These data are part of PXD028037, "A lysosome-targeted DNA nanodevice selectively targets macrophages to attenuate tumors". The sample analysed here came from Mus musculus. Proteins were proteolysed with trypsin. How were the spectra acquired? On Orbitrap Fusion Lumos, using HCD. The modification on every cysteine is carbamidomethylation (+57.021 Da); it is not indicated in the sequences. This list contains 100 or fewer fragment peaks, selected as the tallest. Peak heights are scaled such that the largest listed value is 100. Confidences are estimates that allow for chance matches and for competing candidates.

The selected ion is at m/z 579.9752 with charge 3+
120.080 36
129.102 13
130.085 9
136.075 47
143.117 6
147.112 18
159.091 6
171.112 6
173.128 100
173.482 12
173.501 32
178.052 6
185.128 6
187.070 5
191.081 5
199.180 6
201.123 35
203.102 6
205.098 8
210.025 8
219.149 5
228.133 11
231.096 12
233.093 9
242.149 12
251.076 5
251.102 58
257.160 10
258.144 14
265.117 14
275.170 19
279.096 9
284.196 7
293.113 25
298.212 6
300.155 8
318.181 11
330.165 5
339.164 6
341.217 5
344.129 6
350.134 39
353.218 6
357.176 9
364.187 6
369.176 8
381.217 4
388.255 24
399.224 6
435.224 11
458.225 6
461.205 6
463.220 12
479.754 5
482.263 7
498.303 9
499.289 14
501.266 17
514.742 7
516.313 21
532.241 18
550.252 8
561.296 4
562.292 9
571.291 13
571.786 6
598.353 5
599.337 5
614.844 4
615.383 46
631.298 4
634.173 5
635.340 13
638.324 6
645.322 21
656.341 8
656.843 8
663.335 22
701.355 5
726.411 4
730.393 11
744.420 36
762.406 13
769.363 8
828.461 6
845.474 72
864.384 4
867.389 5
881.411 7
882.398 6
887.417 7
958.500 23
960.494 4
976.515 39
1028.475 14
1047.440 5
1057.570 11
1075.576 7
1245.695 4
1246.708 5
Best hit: SLYEGLVMTEVQIQK
Certainty: 99%
Monoisotopic mass: 1736.9019 Da
Intensity explained: 67%
Backbone bonds with an ion: 13 of 14
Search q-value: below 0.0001
Taxon: Mus musculus
Order not shown by the fragments: S1-L2
Matched peaks:
m/z 147.112: y1
m/z 275.170: y2
m/z 388.255: y3
m/z 516.313: y4
m/z 615.383: y5
m/z 744.420: y6
m/z 845.474: y7
m/z 976.515: y8
m/z 1075.576: y9
m/z 1245.695: y11
m/z 201.123: b2
m/z 364.187: b3
m/z 550.252: b5
m/z 663.335: b6
m/z 762.406: b7
m/z 129.102: y1-H2O
m/z 130.085: y1-NH3
m/z 257.160: y2-H2O
m/z 258.144: y2-NH3
m/z 498.303: y4-H2O
m/z 499.289: y4-NH3
m/z 598.353: y5-NH3
m/z 726.411: y6-H2O
m/z 958.500: y8-H2O
m/z 479.754: y8-H2O^2
m/z 1057.570: y9-H2O
m/z 614.844: y11-NH3^2
m/z 532.241: b5-H2O
m/z 645.322: b6-H2O
m/z 173.128: a2
m/z 635.340: a6
m/z 143.117: int GL-CO
m/z 171.112: int GL
m/z 187.070: int EG
m/z 203.102: int TE-CO
m/z 228.133: int VQ
m/z 231.096: int TE
m/z 233.093: int MT
m/z 242.149: int QI
m/z 265.117: int YE-CO
m/z 293.113: int YE
m/z 300.155: int EGL
m/z 330.165: int TEV
m/z 339.164: int EVQ-H2O
m/z 341.217: int VQI
m/z 350.134: int YEG
m/z 357.176: int EVQ
m/z 399.224: int EGLV
m/z 458.225: int TEVQ
m/z 461.205: int VMTE
m/z 463.220: int LYEG
m/z 136.075: immonium Y
m/z 1246.708: y11 13C